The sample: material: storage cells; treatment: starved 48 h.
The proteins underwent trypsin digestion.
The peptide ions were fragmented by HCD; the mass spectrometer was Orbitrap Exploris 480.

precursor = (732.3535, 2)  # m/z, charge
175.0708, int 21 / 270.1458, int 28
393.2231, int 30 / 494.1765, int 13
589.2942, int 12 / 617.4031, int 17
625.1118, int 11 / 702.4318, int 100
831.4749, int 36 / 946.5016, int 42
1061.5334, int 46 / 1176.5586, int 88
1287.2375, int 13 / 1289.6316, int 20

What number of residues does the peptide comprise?
Length: 13 residues.

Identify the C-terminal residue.
The residue is arginine (R).

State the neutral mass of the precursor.
Multiplying (m/z − 1.00728) by 2 gives a neutral mass of 1462.692 Da.

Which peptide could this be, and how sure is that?
SSIDDDEPLVFAR
Confidence: 0.99

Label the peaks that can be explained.
175.0708 (b_2), 270.1458 (b_3-H2O), 393.2231 (y_3), 702.4318 (y_6), 831.4749 (y_7), 946.5016 (y_8), 1061.5334 (y_9), 1176.5586 (y_10), 1289.6316 (y_11)